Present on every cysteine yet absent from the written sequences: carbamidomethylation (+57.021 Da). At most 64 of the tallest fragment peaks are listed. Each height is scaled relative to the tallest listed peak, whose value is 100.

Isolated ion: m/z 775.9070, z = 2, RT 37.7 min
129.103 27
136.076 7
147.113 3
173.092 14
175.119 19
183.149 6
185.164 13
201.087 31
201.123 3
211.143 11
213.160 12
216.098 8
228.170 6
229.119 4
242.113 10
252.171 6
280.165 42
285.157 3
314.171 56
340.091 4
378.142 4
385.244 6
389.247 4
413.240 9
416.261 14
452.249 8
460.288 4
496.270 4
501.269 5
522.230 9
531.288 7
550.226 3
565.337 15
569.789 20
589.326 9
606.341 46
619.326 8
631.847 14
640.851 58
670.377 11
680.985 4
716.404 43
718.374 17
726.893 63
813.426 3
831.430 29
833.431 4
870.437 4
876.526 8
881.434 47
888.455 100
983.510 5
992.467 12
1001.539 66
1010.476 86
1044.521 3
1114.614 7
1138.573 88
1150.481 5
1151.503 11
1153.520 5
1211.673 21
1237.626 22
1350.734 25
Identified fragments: y1+ +R 175.119, y3+ +TL 389.247, y4+ +A 460.288, y5+ +E 589.326, y6+ +E 718.374, y7+ +Y 881.434, y8+ +E 1010.476, y9+ +K 1138.573, y9++ 569.789, y10++ +V 619.326, y11+ +L 1350.734, b2+ +AE 201.087, b3+ +L 314.171, b4+ +V 413.240, b6+ +KE 670.377, b7+ +Y 833.431, y8-H2O+ 992.467, a2+ 173.092, a4+ 385.244, internal LV-CO 185.164, internal LV 213.160, internal VK 228.170, Imm-Y 136.076
Assignment: AELVKEYEEATLR (prob. 99%)
PTMs: none; Formula: C68H111N17O24; Calculated monoisotopic mass: 1549.7988 Da; Mass error: +0.4 ppm; Explained intensity: 42%; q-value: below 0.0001; Protein match: CRAL-TRIO domain-containing protein (SMACR_05913, A0A8S8ZZF9); Protein positions: 555-567; Organism: Sordaria macrospora; Observed mass: 1549.799 Da; Order not fixed by the main ion series: A1-E2, T11-L12

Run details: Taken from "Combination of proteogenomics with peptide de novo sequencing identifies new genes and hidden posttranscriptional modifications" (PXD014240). The sample is from Sordaria macrospora. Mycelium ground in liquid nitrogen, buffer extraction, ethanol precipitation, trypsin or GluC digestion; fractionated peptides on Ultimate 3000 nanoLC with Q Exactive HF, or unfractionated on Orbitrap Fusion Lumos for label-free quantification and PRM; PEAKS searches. Recorded for this sample: strain: R19027 (wild type); genotype: wild type; genome: PRJNA391581; material: mycelium; time: 7 days; medium: BMM liquid medium; method: trypsin digestion, pH 8. Protein digestion was performed with trypsin.